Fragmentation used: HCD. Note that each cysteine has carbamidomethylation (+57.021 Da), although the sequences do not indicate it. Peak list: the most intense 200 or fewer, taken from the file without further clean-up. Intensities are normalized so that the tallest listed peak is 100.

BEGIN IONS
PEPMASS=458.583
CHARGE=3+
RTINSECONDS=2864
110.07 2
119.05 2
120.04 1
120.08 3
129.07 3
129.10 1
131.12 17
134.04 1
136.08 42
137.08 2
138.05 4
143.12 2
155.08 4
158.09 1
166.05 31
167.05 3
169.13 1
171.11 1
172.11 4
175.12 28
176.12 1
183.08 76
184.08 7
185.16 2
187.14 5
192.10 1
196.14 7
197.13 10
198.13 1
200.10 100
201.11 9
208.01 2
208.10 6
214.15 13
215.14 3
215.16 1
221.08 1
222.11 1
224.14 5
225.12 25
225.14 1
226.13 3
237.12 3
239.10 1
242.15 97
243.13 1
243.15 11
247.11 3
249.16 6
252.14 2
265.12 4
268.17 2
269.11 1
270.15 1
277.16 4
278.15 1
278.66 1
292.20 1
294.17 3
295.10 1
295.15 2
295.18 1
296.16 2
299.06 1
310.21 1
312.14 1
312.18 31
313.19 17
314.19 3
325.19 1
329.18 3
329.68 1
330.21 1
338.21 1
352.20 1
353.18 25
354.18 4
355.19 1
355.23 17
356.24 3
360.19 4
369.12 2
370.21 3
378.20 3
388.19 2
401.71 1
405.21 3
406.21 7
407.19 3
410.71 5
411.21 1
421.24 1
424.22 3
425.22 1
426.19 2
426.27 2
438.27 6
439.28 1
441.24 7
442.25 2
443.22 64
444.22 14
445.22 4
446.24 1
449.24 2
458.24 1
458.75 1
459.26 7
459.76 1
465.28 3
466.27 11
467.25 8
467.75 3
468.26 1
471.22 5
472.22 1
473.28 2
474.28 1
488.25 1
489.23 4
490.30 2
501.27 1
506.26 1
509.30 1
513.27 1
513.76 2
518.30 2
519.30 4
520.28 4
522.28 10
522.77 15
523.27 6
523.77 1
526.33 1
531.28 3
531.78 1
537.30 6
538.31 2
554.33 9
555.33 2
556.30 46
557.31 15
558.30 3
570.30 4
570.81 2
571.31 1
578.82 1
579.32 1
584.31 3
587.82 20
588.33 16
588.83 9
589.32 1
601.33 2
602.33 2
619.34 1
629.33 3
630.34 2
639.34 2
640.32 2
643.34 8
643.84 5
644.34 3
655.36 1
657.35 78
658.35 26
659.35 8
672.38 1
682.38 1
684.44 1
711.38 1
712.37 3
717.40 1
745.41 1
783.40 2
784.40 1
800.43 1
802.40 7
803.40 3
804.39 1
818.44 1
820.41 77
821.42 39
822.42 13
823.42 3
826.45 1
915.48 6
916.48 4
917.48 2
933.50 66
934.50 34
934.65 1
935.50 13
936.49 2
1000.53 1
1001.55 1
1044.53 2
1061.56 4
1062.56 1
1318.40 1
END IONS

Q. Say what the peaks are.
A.
110.07: H immonium
136.08: Y immonium
137.08: Y immonium isotope
158.09: y1-NH3
172.11: a2
175.12: y1
176.12: y1 isotope
183.08: b2-NH3
184.08: b2-NH3 isotope
187.14: internal-TL-CO
197.13: internal-TL-H2O
198.13: internal-TL-H2O isotope
200.10: b2
201.11: b2 isotope
214.15: internal-QL-CO
215.14: internal-TL
215.16: internal-QL-CO isotope
222.11: y3²⁺
237.12: internal-YT-CO
242.15: internal-QL
243.15: internal-QL isotope
247.11: internal-YT-H2O
249.16: internal-IY-CO
265.12: internal-YT
269.11: internal-MH
277.16: internal-IY
294.17: y2-H2O
295.15: y2-NH3
295.18: b3-H2O
296.16: b3-NH3
312.18: y2
313.19: b3
314.19: b3 isotope
329.18: y5²⁺
329.68: y5²⁺ isotope
355.23: internal-LQI
356.24: internal-LQI isotope
360.19: internal-IYT-H2O
370.21: internal-QLQ
378.20: internal-IYT
401.71: y6-H2O²⁺
405.21: internal-QIY
410.71: y6²⁺
411.21: y6²⁺ isotope
424.22: b4-NH3
426.19: y3-NH3
441.24: b4
442.25: b4 isotope
443.22: y3
444.22: y3 isotope
467.25: y7²⁺
467.75: y7²⁺ isotope
468.26: y7²⁺ 2nd isotope
506.26: internal-QIYT
518.30: internal-LQIY
522.28: y8-H2O²⁺
522.77: y8-NH3²⁺
523.27: y8-NH3²⁺ isotope
523.77: y8-NH3²⁺ 2nd isotope
531.28: y8²⁺
531.78: y8²⁺ isotope
537.30: b5-NH3
538.31: b5-NH3 isotope
554.33: b5
555.33: b5 isotope
556.30: y4
557.31: y4 isotope
578.82: y9-H2O²⁺
579.32: y9-H2O²⁺ isotope
587.82: y9²⁺
588.33: y9²⁺ isotope
588.83: y9²⁺ 2nd isotope
589.32: y9²⁺ 3rd isotope
639.34: y5-H2O
640.32: y5-NH3
643.34: y10-NH3²⁺
643.84: y10-NH3²⁺ isotope
644.34: y10-NH3²⁺ 2nd isotope
657.35: y5
658.35: y5 isotope
800.43: b7-H2O
802.40: y6-H2O
803.40: y6-H2O isotope
818.44: b7
820.41: y6
821.42: y6 isotope
822.42: y6 2nd isotope
823.42: y6 3rd isotope
915.48: y7-H2O
916.48: y7-H2O isotope
917.48: y7-H2O 2nd isotope
933.50: y7
934.50: y7 isotope
935.50: y7 2nd isotope
1044.53: y8-NH3
1061.56: y8
1062.56: y8 isotope

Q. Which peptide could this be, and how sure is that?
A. AQLQIYTLMHR [high]

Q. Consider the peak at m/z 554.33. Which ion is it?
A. The ion observed at m/z 554.33 is b5. It represents the first 5 residues (AQLQI), charge 1+.

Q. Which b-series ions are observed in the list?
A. b2, b3, b4, b5 and b7.